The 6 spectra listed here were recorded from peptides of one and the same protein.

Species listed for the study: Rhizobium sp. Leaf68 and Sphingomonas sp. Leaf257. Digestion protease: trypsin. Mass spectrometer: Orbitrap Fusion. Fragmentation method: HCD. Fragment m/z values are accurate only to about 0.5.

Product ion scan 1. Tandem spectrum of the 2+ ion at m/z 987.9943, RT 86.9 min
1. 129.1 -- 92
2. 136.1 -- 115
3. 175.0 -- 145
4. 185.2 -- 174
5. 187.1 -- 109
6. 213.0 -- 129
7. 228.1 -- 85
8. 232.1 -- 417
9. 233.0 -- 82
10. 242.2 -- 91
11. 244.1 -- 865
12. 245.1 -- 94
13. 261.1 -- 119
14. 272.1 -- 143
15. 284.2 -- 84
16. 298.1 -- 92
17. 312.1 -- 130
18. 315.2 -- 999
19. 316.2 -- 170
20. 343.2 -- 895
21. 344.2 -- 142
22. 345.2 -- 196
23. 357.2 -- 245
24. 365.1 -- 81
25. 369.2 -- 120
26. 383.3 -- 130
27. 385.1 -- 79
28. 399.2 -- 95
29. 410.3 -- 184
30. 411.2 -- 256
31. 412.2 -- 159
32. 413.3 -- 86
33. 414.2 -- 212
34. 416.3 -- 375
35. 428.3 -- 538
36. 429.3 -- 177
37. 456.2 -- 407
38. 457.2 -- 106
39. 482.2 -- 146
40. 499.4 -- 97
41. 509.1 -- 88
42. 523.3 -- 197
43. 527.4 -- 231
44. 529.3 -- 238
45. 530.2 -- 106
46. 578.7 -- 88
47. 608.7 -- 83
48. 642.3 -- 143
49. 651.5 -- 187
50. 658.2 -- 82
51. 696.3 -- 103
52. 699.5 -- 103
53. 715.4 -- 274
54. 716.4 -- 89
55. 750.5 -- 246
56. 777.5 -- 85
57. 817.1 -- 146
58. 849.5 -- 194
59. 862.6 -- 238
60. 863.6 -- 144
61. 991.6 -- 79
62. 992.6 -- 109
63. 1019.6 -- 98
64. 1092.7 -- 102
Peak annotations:
- y1, 175.0
- y2, 232.1
- y3, 345.2
- y4, 416.3
- y5, 529.3
- y7, 715.4
- y8, 862.6
- y9, 991.6
- y10, 1092.7
- y16++, 817.1
- b2, 129.1
- b3, 244.1
- b4, 343.2
- b5, 456.2
- b6, 527.4
- b7, 642.3
- a4, 315.2
- a5, 428.3
- a6, 499.4
- b5 isotope, 457.2
- y5 isotope, 530.2
- y7 isotope, 716.4
- y8 isotope, 863.6
Matches: {"AGDVIADGPSTEFGELALGR": "99%"}

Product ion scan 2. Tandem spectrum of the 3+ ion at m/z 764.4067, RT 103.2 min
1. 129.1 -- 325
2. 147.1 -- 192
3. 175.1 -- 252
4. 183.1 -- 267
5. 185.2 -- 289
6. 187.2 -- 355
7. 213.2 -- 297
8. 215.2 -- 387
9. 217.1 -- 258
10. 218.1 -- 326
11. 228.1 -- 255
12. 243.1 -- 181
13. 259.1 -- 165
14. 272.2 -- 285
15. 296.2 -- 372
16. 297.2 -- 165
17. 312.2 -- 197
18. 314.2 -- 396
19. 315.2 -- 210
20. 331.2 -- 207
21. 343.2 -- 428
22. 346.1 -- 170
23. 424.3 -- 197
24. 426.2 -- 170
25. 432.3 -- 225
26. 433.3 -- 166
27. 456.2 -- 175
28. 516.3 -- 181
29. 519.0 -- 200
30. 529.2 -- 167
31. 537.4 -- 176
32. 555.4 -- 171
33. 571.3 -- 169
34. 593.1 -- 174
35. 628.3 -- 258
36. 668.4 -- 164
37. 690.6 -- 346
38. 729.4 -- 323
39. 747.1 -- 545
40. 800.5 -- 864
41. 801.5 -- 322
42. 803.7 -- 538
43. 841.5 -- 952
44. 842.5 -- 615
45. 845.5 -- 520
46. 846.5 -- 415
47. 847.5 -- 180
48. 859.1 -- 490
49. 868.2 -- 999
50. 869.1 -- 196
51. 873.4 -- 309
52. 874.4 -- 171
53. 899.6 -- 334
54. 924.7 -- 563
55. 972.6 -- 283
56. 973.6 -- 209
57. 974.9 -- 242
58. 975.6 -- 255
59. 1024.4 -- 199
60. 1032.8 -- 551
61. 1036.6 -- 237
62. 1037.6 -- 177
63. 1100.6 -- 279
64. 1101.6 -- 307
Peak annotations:
- y1, 175.1
- y4, 571.3
- y5, 628.3
- y6, 729.4
- y7, 800.5
- y8, 899.6
- y9, 1036.6
- y9++, 519.0
- y12++, 690.6
- y13++, 747.1
- y14++, 803.7
- y15++, 868.2
- y16++, 924.7
- y18++, 1032.8
- b2, 129.1
- b3, 228.1
- b4, 343.2
- b5-H2O, 426.2
- b7-H2O, 668.4
- y7 isotope, 801.5
- y9 isotope, 1037.6
Matches: {"AGVDTIELLDIDHVATGPWIR": "99%"}

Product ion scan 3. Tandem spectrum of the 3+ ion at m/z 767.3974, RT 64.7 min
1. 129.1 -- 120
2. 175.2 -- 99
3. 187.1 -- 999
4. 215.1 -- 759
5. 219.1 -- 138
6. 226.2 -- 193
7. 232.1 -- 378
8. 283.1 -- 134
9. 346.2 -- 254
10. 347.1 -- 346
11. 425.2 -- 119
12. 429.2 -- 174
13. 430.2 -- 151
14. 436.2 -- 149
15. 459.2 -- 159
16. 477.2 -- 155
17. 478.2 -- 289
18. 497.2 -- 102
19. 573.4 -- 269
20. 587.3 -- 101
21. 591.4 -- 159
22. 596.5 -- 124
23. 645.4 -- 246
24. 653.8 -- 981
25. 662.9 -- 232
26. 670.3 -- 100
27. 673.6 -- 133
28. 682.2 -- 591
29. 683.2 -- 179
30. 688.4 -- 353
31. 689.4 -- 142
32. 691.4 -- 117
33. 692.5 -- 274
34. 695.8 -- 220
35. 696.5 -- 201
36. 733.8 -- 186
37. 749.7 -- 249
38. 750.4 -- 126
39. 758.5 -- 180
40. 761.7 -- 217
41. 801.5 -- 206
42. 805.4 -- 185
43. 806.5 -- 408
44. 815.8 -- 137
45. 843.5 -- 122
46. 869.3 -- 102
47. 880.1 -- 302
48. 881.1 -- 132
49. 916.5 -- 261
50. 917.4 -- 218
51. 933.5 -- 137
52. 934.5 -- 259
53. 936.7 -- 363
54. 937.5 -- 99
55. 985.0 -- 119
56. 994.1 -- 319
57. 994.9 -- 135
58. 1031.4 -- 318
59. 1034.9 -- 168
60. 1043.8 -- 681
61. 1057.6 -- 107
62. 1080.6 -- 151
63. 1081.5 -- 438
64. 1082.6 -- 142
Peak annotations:
- y1, 175.2
- y3, 346.2
- y4, 459.2
- y5, 573.4
- y6, 688.4
- y7, 801.5
- y8, 916.5
- y9, 1031.4
- y14++, 758.5
- y16++, 880.1
- y16+++, 587.3
- y17++, 936.7
- y18++, 994.1
- y19++, 1043.8
- b2, 215.1
- b4, 429.2
- b14++, 750.4
- a2, 187.1
- y6-H2O or b6, 670.3
- prec-H2O+++, 761.7
- y6 isotope, 689.4
Matches: {"TLVDLKDGKGEIDDIDNLGNR": "99%"}

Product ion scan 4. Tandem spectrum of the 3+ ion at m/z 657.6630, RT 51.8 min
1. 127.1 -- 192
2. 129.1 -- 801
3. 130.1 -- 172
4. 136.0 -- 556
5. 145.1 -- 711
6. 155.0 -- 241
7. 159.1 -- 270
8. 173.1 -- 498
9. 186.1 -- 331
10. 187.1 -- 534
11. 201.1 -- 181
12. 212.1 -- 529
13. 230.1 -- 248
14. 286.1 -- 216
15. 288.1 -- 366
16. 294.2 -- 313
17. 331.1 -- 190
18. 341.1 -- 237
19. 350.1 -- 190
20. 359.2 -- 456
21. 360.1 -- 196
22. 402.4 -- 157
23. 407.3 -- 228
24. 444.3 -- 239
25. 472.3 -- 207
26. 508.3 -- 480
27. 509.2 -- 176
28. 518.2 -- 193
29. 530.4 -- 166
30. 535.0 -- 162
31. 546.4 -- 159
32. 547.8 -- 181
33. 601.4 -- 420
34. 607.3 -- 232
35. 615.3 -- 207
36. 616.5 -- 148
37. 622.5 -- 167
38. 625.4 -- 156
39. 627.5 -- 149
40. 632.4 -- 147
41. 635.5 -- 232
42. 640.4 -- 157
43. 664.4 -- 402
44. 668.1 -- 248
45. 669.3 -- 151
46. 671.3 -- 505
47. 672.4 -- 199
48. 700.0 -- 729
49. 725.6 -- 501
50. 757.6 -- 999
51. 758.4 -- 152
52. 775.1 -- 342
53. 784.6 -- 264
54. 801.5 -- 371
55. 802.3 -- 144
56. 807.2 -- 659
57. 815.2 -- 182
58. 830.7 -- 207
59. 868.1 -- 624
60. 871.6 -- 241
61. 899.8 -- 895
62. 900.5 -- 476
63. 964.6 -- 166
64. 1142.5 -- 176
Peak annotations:
- y2, 294.2
- y3, 407.3
- y4, 508.3
- y5, 671.3
- y6, 784.6
- y10, 1142.5
- y12++, 664.4
- y13++, 700.0
- y14++, 757.6
- y15++, 807.2
- y16++, 871.6
- y17++, 899.8
- b2, 173.1
- b3, 230.1
- b4, 359.2
- y1-H2O, 129.1
- b2-H2O, 155.0
- b3-H2O, 212.1
- b4-H2O, 341.1
- a2, 145.1
- a4, 331.1
- imm. Y, 136.0
- y4 isotope, 509.2
- y5 isotope, 672.4
Matches: {"ATGEVDAGKSGVDIYTLM[Oxidation]K": "99%"}

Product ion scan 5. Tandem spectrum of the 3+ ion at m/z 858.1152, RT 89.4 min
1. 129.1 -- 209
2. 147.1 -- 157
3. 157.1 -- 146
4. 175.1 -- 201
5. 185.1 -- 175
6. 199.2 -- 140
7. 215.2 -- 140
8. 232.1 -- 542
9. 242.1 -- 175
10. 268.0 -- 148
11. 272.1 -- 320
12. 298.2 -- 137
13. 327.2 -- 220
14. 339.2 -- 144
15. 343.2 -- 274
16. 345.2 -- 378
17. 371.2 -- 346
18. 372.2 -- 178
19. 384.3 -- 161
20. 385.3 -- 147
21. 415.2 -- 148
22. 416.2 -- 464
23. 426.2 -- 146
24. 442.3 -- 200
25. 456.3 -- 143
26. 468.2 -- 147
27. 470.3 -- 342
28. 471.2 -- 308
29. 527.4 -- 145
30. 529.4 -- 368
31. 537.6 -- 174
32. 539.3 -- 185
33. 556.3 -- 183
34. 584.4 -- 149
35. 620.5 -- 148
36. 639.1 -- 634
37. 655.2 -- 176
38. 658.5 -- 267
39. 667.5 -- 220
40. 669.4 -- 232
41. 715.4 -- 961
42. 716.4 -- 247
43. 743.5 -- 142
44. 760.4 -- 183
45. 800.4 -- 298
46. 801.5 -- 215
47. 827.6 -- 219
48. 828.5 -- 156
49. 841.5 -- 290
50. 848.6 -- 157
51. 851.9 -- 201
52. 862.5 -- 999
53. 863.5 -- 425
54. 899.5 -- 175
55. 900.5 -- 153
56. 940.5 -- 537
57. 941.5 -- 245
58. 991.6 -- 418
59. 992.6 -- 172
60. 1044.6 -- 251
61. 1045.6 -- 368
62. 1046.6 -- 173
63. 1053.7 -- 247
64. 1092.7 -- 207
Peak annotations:
- y1, 175.1
- y2, 232.1
- y3, 345.2
- y4, 416.2
- y5, 529.4
- y6, 658.5
- y7, 715.4
- y8, 862.5
- y9, 991.6
- y10, 1092.7
- y12++, 639.1
- y13++, 667.5
- y15++, 760.4
- b2, 157.1
- b3, 272.1
- b4, 371.2
- b5, 470.3
- b7, 669.4
- b9, 841.5
- b10, 940.5
- b11, 1053.7
- b11++, 527.4
- b13++, 620.5
- y2-NH3, 215.2
- a2, 129.1
- a4, 343.2
- a5, 442.3
- y7 isotope, 716.4
- y8 isotope, 863.5
- b10 isotope, 941.5
- y9 isotope, 992.6
Matches: {"VGDVVKAGDVIADGPSTEFGELALGR": "99%"}

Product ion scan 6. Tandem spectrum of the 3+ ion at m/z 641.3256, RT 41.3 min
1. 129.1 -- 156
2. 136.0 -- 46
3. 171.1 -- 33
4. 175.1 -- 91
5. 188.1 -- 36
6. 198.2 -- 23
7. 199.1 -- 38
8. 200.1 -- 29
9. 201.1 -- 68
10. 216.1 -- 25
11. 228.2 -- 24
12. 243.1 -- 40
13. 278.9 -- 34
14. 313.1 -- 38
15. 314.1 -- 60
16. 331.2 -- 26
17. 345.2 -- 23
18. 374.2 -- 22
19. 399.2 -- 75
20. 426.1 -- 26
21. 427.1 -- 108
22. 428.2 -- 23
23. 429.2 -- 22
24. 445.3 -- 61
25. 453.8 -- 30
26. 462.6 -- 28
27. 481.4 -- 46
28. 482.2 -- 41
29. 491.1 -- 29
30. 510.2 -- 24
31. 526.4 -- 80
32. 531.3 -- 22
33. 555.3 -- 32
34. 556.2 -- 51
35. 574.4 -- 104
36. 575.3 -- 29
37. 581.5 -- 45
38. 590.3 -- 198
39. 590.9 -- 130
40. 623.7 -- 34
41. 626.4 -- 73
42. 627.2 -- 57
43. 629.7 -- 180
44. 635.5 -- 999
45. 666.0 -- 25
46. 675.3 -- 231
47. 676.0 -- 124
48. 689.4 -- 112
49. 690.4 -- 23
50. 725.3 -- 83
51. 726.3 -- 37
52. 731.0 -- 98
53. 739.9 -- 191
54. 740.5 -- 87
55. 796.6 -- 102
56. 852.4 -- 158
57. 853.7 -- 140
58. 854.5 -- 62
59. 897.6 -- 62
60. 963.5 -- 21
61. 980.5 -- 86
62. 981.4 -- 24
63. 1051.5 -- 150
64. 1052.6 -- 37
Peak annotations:
- y1, 175.1
- y3, 374.2
- y4, 445.3
- y5, 574.4
- y6, 689.4
- y7, 852.4
- y8, 980.5
- y9, 1051.5
- y9++, 526.4
- y10++, 590.3
- y14++, 796.6
- y15++, 853.7
- y16++, 897.6
- b2, 216.1
- b3, 331.2
- y8-NH3, 963.5
- b2-H2O, 198.2
- b2-NH3, 199.1
- b3-H2O, 313.1
- b3-NH3, 314.1
- b5-H2O, 555.3
- b6-H2O, 626.4
- b7-H2O, 725.3
- a2, 188.1
- y12++ or b12++, 675.3
- prec-H2O+++, 635.5
- imm. Y, 136.0
- y5 isotope, 575.3
- y6 isotope, 690.4
- y8 isotope, 981.4
Matches: {"QSDLEAVKAQYDEAAKR": "99%"}

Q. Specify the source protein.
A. DNA-directed RNA polymerase subunit beta (rpoB, A0ABU5LLR7, Sphingomonas sanguinis).

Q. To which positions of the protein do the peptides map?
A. AGVDTIELLDIDHVATGPWIR (347-367), TLVDLKDGKGEIDDIDNLGNR (450-470), ATGEVDAGKSGVDIYTLMK (755-773), VGDVVKAGDVIADGPSTEFGELALGR (791-816), AGDVIADGPSTEFGELALGR (797-816), QSDLEAVKAQYDEAAKR (1039-1055).

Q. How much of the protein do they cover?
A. That is 104 of 1392 residues, so 7%.